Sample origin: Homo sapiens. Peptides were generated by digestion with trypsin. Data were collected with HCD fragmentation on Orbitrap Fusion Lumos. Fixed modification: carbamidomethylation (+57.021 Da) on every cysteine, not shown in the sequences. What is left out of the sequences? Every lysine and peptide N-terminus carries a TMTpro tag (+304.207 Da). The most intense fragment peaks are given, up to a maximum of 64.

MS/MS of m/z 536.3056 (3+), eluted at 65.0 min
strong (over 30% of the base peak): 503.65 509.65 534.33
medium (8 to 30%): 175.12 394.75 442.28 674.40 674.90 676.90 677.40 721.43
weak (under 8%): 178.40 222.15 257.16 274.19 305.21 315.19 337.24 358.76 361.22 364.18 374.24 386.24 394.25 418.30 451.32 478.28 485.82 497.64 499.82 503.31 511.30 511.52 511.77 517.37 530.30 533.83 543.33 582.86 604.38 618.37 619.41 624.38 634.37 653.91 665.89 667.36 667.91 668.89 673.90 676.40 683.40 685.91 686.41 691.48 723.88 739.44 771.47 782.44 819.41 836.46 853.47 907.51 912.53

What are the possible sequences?
LVRDPLS(+79.97)PAVR
P(correct): 99%

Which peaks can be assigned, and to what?
y1+ 175.12; y2-NH3+ 257.16; y2+ 274.19; whole tag 305.21; b3++ 337.24; y7-H3PO4++ 361.22; b4-NH3++ 386.24; b4++ 394.75; b1+ 418.30; y4+ 442.28; b6++ 499.82; prec-H3PO4+++ 503.65; y5-H3PO4+ 511.30; b2+ 517.37; prec-H2O+++ 530.30; b7-H3PO4++ 534.33; b8-H3PO4++ 582.86; b9-H3PO4++ 618.37; y6-H3PO4+ 624.38; b9++ 667.36; b10-H3PO4++ 667.91; y7-H3PO4+ 721.43; b4-NH3+ 771.47; y7+ 819.41; y8-H3PO4+ 836.46

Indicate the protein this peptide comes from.
Mitochondrial fission regulator 2 (MTFR2, Q6P444), residues 113 to 123.

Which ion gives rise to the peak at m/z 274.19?
The peak at m/z 274.19 is assigned to y2+, which represents the last 2 residues (VR), charge 1+.

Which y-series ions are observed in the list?
y1, y2, y4 and y7.

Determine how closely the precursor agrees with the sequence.
Since the calculated m/z is 536.3049, the error works out to +1.3 ppm.